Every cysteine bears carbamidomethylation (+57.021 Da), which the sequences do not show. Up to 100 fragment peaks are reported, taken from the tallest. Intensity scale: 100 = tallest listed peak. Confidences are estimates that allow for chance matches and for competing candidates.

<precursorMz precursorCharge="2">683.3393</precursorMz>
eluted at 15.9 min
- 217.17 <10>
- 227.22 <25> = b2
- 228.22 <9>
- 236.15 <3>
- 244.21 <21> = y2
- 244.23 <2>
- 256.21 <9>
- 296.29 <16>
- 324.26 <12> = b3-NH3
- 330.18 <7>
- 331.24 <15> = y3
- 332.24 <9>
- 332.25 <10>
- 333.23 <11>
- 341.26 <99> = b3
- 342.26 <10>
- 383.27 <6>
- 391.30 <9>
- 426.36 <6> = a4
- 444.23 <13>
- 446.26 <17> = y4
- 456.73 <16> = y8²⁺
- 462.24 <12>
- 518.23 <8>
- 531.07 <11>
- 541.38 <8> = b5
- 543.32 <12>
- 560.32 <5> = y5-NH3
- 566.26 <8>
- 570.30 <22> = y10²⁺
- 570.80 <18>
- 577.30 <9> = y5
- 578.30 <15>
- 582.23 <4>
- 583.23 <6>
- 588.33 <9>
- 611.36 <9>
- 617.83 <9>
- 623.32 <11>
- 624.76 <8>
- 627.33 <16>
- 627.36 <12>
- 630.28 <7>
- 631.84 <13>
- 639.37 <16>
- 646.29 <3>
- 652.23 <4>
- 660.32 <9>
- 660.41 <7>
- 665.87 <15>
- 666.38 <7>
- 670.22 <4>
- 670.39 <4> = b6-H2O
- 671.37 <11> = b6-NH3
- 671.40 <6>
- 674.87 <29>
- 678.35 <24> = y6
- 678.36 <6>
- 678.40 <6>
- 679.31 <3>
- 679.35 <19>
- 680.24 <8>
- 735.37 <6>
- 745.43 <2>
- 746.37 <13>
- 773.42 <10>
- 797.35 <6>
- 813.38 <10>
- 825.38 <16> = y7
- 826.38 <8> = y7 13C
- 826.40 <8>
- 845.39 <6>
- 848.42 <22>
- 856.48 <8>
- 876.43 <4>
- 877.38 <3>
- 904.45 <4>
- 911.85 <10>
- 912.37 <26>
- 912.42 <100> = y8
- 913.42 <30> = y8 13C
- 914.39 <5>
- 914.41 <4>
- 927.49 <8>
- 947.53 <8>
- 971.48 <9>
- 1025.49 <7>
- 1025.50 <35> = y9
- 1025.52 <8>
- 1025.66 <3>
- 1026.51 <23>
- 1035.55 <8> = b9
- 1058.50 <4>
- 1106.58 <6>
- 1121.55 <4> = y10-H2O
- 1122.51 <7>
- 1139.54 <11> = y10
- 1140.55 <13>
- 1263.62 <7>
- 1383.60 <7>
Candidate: LLNISM[+15.9949]TMDSPK
Assignment confidence: 99%
Mods: oxidation on M6
Chemical formula: C57H100N14O20S2
Monoisotopic mass: 1364.6680 Da
Precursor mass error: -2.9 ppm
Share of listed intensity explained: 42%
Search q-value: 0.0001
Protein match: Intermembrane lipid transfer protein VPS13 (VPS13, Q07878)
Protein positions: 1497-1508
Neutral mass: 1364.664 Da
Order not fixed by the main ion series: P11-K12

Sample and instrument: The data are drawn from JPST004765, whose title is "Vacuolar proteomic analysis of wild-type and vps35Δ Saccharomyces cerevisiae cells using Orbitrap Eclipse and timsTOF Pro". Sample source (organism): Saccharomyces cerevisiae. Sample details: strain: BY4741; material: isolated vacuoles; genotype: vps35 deletion; time: stationary phase. Protease used: trypsin. Fragment m/z values are accurate only to about 0.5.